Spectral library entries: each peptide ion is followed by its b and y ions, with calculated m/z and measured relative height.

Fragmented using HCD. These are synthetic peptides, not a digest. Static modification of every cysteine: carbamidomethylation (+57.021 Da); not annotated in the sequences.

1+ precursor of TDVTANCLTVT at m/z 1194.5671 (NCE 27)
```text
316.150(150) (b3)
417.198(175) (b4)
488.235(338) (b5)
593.296(96) (y5)
602.278(688) (b6)
707.339(148) (y6)
762.309(999) (b7)
875.393(571) (b8)
976.440(455) (b9)
1075.509(311) (b10)
```

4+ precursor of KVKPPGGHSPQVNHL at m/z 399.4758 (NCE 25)
```text
132.102(149) (y1)
227.163(34) (b4^2)
228.171(133) (b2)
241.640(29) (y4^2)
267.829(39) (b8^3)
269.161(121) (y2)
275.689(36) (b5^2)
296.840(65) (b9^3)
305.669(11) (y5^2)
329.191(118) (b10^3)
354.195(999) (y6^2)
356.266(80) (b3)
371.877(204) (b11^3)
381.528(42) (y11^3)
383.204(172) (y3)
397.711(232) (y7^2)
401.240(329) (b8^2)
404.900(39) (b12^3)
413.879(371) (y12^3)
442.914(82) (b13^3)
444.756(327) (b9^2)
453.318(15) (b4)
456.577(144) (y13^3)
466.241(26) (y8^2)
482.272(394) (y4)
488.600(236) (b14^3)
489.600(232) (y14^3)
493.283(64) (b10^2)
494.752(14) (y9^2)
523.262(146) (y10^2)
557.312(100) (b11^2)
571.789(229) (y11^2)
606.846(41) (b12^2)
610.331(102) (y5)
620.315(455) (y12^2)
663.867(140) (b13^2)
707.383(128) (y6)
794.416(15) (y7)
```

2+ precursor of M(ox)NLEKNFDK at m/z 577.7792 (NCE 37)
```text
147.113(728) (y1)
262.086(999) (b2)
262.140(627) (y2)
316.657(16) (b5^2)
326.177(19) (y5^2)
375.170(434) (b3)
409.208(446) (y3)
447.240(106) (y7^2)
504.261(111) (y8^2)
523.251(795) (y4)
651.346(567) (y5)
746.350(90) (b6)
780.389(639) (y6)
893.473(427) (y7)
1007.516(180) (y8)
```

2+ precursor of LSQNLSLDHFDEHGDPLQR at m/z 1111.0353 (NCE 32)
```text
175.119(56) (y1)
303.178(36) (y2)
513.314(999) (y4)
556.309(40) (b5)
685.363(33) (y6)
822.422(41) (y7)
833.384(110) (y14^2)
889.926(51) (y15^2)
951.464(131) (y8)
1054.493(50) (y18^2)
1066.491(61) (y9)
1213.560(92) (y10)
1350.619(182) (y11)
1465.646(140) (y12)
1665.762(58) (y14)
1708.756(187) (b15)
```

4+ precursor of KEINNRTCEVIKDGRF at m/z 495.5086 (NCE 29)
```text
166.086(145) (y1)
258.145(9) (b2)
311.669(92) (y5^2)
322.187(12) (y2)
368.211(40) (y6^2)
379.209(117) (y3)
417.745(43) (y7^2)
494.236(354) (y4)
495.933(999) (b12^3)
508.751(29) (b8^2)
534.275(58) (b13^3)
536.935(25) (y13^3)
573.272(168) (b9^2)
574.630(225) (y14^3)
612.806(35) (y10^2)
617.644(484) (y15^3)
622.331(166) (y5)
622.806(203) (b10^2)
679.348(144) (b11^2)
735.415(41) (y6)
```

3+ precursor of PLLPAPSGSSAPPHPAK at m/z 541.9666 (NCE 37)
```text
147.113(408) (y1)
211.144(986) (b2)
218.150(77) (y2)
315.203(654) (y3)
323.687(252) (y6^2)
324.228(295) (b3)
452.262(163) (y4)
492.318(479) (b5)
518.265(79) (y11^2)
549.314(227) (y5)
566.791(166) (y12^2)
646.367(999) (y6)
717.404(160) (y7)
804.436(176) (y8)
948.490(170) (y10)
1035.522(138) (y11)
1132.575(137) (y12)
```

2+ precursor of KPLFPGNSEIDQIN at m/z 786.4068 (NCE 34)
```text
133.061(661) (y1)
226.155(153) (b2)
246.145(499) (y2)
339.239(210) (b3)
374.203(26) (y3)
377.716(10) (b7^2)
421.232(78) (b8^2)
485.753(183) (b9^2)
486.307(999) (b4)
542.295(95) (b10^2)
583.360(26) (b5)
599.809(112) (b11^2)
640.382(32) (b6)
663.838(70) (b12^2)
720.380(27) (b13^2)
754.425(169) (b7)
970.499(702) (b9)
1083.583(292) (b10)
1086.506(35) (y10)
1198.610(323) (b11)
1326.669(285) (b12)
```

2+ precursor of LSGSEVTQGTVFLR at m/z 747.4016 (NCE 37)
```text
175.119(285) (y1)
201.123(203) (b2)
258.145(51) (b3)
288.203(71) (y2)
345.177(43) (b4)
435.271(119) (y3)
474.219(43) (b5)
534.340(88) (y4)
635.388(79) (y5)
692.409(525) (y6)
820.468(376) (y7)
921.515(999) (y8)
1020.584(447) (y9)
1149.626(174) (y10)
1236.658(78) (y11)
1293.680(201) (y12)
1380.712(113) (y13)
```

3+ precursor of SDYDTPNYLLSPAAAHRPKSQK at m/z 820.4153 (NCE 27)
```text
147.113(29) (y1)
203.066(79) (b2)
366.130(54) (b3)
481.157(87) (b4)
582.204(152) (b5)
587.351(21) (y5)
595.841(80) (y11^2)
639.357(135) (y12^2)
695.899(127) (y13^2)
752.441(145) (y14^2)
833.973(77) (y15^2)
890.995(78) (y16^2)
939.521(999) (y17^2)
990.045(198) (y18^2)
1047.558(170) (y19^2)
1129.090(62) (y20^2)
1190.675(66) (y11)
1277.707(47) (y12)
```

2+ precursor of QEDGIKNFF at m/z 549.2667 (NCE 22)
```text
166.086(999) (y1)
258.108(345) (b2)
313.155(322) (y2)
373.135(65) (b3)
420.716(87) (y7^2)
427.198(98) (y3)
430.157(31) (b4)
466.727(300) (b8^2)
543.241(160) (b5)
555.293(899) (y4)
668.377(82) (y5)
671.336(65) (b6)
725.398(237) (y6)
785.379(84) (b7)
840.425(673) (y7)
932.447(232) (b8)
969.468(114) (y8)
```

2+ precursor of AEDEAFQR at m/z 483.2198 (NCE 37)
```text
175.119(999) (y1)
201.087(158) (b2)
303.178(138) (y2)
316.114(129) (b3)
450.246(163) (y3)
521.283(266) (y4)
650.326(261) (y5)
765.353(476) (y6)
```

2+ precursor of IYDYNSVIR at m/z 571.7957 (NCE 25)
```text
175.119(44) (y1)
277.155(258) (b2)
288.203(33) (y2)
376.208(3) (y6^2)
387.271(24) (y3)
392.182(145) (b3)
433.722(3) (y7^2)
474.303(67) (y4)
515.254(70) (y8^2)
555.245(9) (b4)
588.346(143) (y5)
669.288(7) (b5)
751.410(209) (y6)
756.320(2) (b6)
855.388(4) (b7)
866.437(999) (y7)
968.472(2) (b8)
1029.500(306) (y8)
```

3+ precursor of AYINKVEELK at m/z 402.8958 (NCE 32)
```text
147.113(861) (y1)
235.108(346) (b2)
260.197(859) (y2)
373.226(175) (y6^2)
389.239(188) (y3)
430.248(714) (y7^2)
486.790(300) (y8^2)
518.282(617) (y4)
568.322(113) (y9^2)
617.350(999) (y5)
745.445(703) (y6)
859.488(713) (y7)
972.572(42) (y8)
```

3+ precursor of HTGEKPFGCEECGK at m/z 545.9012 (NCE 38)
```text
147.113(999) (y1)
204.134(916) (y2)
239.114(840) (b2)
325.666(144) (b6^2)
364.165(813) (y3)
399.201(121) (b7^2)
425.178(313) (b4)
493.208(246) (y4)
542.215(255) (y9^2)
553.273(245) (b5)
606.263(108) (y10^2)
622.250(211) (y5)
699.295(171) (y12^2)
749.819(233) (y13^2)
782.281(146) (y6)
839.302(844) (y7)
986.371(426) (y8)
1083.423(775) (y9)
```